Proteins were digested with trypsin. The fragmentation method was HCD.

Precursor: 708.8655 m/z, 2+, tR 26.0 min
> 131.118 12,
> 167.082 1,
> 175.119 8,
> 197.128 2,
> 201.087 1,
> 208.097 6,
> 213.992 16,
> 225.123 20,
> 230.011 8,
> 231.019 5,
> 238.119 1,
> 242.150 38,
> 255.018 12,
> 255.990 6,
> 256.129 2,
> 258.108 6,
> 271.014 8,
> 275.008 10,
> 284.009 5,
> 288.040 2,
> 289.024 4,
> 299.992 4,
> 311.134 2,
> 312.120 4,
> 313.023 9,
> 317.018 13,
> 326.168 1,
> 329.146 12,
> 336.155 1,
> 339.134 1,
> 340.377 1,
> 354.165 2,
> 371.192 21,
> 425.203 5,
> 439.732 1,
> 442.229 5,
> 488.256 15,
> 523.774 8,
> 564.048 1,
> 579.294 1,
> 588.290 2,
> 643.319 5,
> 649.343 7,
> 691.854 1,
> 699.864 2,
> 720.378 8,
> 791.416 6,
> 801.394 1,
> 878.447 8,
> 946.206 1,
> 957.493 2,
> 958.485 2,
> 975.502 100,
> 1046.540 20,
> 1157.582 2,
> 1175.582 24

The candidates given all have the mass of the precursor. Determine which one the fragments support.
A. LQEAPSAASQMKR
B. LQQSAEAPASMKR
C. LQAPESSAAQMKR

Which one? A, LQEAPSAASQMKR. Ion matches (b and y): 15 for A, 4 for B and 7 for C.

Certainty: 99%
Peak assignments: 175.119 is y1, 201.087 is internal EA, 225.123 is b2-NH3, 238.119 is internal APS-H2O, 242.150 is b2, 256.129 is internal APS, 258.108 is internal QE, 311.134 is internal QEA-H2O, 329.146 is internal QEA, 354.165 is b3-NH3, 371.192 is b3, 425.203 is b4-NH3, 439.732 is y8^2+, 442.229 is b4, 488.256 is y9^2+, 523.774 is y10^2+, 579.294 is y11-H2O^2+, 588.290 is y11^2+, 643.319 is y12-H2O^2+, 649.343 is y5, 699.864 is precursor-H2O^2+, 720.378 is y6, 791.416 is y7, 878.447 is y8, 957.493 is y9-H2O, 975.502 is y9, 1046.540 is y10, 1157.582 is y11-H2O, 1175.582 is y11